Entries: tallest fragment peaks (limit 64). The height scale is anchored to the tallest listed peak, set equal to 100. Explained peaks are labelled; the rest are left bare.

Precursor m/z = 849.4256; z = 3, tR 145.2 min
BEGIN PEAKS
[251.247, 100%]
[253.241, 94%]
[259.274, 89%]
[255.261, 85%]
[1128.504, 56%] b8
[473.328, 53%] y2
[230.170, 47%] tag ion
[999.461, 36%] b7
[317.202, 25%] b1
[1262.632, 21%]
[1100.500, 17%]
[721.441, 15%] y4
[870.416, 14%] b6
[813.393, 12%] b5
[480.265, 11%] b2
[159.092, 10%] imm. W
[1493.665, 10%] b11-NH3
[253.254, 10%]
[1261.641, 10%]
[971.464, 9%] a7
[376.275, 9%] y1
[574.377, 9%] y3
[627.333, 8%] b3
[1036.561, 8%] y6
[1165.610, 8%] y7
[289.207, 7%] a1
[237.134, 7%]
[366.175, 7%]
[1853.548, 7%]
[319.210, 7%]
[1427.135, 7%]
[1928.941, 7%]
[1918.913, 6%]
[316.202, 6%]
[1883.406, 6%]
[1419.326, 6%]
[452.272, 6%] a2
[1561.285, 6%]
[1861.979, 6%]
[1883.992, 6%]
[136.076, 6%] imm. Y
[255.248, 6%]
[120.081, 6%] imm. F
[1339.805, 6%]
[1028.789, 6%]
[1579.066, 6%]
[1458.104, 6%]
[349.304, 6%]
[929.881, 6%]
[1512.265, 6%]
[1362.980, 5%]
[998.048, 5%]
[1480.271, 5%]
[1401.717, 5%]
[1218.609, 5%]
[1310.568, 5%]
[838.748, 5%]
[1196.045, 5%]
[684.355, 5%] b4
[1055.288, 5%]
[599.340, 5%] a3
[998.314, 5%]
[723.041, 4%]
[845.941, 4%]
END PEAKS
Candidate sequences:
1. (tmt)-SYFGEGEEPREWEFTPK(tmt) [confident]
PTMs: a TMT 6/10/11-plex tag on the N-terminus and a TMT 6/10/11-plex tag on K17; Elemental formula: C112[13C]8H170N24[15N]2O35; Calculated mass: 2545.2531 Da; Intensity explained: 38%; Bonds covered: 14 of 16; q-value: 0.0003; Protein match: Dynein heavy chain, axonemal (MGAL_10B063050, A0A8B6DPS1); Precursor neutral mass: 2545.255 Da; Residues the ladder does not order: P9-R10, W12-E13

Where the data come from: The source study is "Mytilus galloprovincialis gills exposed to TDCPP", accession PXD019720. Biological source: Mytilus galloprovincialis. Proteolysis: trypsin. Spectrometer: LTQ Orbitrap Elite.